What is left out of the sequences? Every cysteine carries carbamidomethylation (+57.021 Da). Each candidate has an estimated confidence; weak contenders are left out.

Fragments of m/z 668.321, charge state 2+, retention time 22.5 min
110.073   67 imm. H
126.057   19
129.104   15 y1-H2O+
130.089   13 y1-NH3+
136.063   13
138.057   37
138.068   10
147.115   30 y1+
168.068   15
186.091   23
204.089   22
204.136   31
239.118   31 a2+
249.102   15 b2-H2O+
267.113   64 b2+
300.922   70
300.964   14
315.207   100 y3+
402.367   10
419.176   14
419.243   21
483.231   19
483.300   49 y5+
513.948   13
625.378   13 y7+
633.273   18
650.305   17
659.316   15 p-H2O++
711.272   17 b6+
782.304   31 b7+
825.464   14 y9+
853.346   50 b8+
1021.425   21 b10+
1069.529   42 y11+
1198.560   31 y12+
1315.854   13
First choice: HEEDEAAAPAPAK (99%)
Formula: C56H86N16O22 | Intensity explained: 62% | Bond coverage: 8 of 12 | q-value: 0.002 | Termini: one end was not made by the enzyme

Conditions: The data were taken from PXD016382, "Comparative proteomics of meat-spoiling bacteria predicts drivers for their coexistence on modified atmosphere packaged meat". Recorded for this sample: material: bacterial cells; medium: meat simulation medium; time: exponential growth phase. Digested with trypsin. Note that the data were acquired on Q Exactive HF-X with HCD fragmentation.